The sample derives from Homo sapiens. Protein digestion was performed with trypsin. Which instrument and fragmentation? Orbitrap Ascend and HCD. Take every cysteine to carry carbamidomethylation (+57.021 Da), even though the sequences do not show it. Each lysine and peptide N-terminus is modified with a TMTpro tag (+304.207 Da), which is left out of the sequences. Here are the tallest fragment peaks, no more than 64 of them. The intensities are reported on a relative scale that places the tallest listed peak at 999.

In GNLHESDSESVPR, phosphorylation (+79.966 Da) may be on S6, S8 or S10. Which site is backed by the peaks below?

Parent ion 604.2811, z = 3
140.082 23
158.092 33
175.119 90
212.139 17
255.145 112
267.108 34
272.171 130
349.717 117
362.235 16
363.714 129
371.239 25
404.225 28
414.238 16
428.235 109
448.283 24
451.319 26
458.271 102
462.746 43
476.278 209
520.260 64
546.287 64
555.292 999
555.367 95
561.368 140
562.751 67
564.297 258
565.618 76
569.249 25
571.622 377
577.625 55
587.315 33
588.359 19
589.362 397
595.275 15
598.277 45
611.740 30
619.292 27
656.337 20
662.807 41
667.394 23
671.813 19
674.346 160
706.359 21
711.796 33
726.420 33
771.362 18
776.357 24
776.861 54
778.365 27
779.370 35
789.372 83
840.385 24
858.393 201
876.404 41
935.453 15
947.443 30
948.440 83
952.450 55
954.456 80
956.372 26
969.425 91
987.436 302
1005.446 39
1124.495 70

Placement on S6 fits b7++ at 569.249, y6 at 674.346 and y7 at 789.372; placement on S8 does not. When tested against y5 at 587.315, y6 at 674.346 and y7 at 789.372, the placement at S6 holds and the placement at S10 does not. The site is S6, and the peptide is written GNLHES(ph)DSESVPR.

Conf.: 99%
Explained peaks:
- 158.092: y1-NH3
- 175.119: y1
- 255.145: y2-NH3
- 267.108: internal-HE
- 272.171: y2
- 362.235: b1
- 363.714: b4++
- 371.239: y3
- 428.235: b5++
- 448.283: a2
- 458.271: y4
- 462.746: b6-H3PO4++
- 476.278: b2
- 520.260: b7-H3PO4++
- 561.368: a3
- 562.751: y10-H3PO4++
- 569.249: b7++
- 571.622: p-H3PO4+++
- 587.315: y5
- 589.362: b3
- 598.277: p-H2O+++
- 611.740: y10++
- 619.292: y11-H3PO4++
- 656.337: y6-H2O
- 671.813: b10-H3PO4++
- 674.346: y6
- 711.796: b10-H2O++
- 726.420: b4
- 771.362: y7-H2O
- 789.372: y7
- 858.393: y8-H3PO4
- 956.372: y8
- 987.436: y9-H3PO4
- 1124.495: y10-H3PO4